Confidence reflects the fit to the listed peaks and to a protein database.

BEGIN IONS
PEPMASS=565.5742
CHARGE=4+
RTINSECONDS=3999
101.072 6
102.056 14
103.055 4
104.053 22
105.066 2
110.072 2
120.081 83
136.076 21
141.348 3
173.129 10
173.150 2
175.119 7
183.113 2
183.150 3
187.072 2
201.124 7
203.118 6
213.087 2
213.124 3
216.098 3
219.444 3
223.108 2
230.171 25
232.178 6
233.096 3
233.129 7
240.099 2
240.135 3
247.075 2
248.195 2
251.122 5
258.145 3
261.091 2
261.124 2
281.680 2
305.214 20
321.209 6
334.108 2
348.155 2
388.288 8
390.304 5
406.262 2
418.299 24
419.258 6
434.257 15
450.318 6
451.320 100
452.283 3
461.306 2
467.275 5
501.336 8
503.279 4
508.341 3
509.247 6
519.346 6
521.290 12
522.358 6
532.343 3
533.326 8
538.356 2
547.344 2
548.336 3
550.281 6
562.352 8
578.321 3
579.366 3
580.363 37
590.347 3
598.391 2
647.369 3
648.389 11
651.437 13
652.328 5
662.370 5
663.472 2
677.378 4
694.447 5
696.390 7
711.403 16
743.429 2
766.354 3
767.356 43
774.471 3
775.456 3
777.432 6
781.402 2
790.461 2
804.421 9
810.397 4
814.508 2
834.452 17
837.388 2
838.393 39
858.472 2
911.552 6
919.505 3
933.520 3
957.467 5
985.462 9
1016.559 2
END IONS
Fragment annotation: 451.320 -> y1, 418.299 -> b1, 136.076 -> imm. Y, 305.214 -> cleaved tag, 834.452 -> b5, 102.056 -> imm. E, 651.437 -> y3, 648.389 -> b3, 501.336 -> b2-H2O, 519.346 -> b2, 911.552 -> y5, 101.072 -> imm. Q, 777.432 -> b4, 390.304 -> a1, 240.135 -> int(GVT-H2O), 933.520 -> b6, 258.145 -> int(GVT), 348.155 -> int(PYS), 1016.559 -> b7-H2O
Peptide matches:
1. (tmtpro)-ITEEGVTVSQPYSLK(tmtpro), 0.99
Precursor mass error: +1.0 ppm
Intensity explained: 32%
Bond coverage: 9 of 14
Further peaks fit a co-eluting peptide: (tmtpro)-ESMDAFMEK(tmtpro), charge 3, m/z 565.96; its peaks: 521.290 -> b2, 580.363 -> y2, 652.328 -> b3, 711.403 -> y3, 767.356 -> b4, 838.393 -> b5, 858.472 -> y4, 985.462 -> b6

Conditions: Derived from Arabidopsis thaliana. Conditions of this sample: material: seedlings; medium: MS solid medium. The digestion used trypsin. Tandem mass spectra were obtained on Q Exactive HF by means of HCD fragmentation.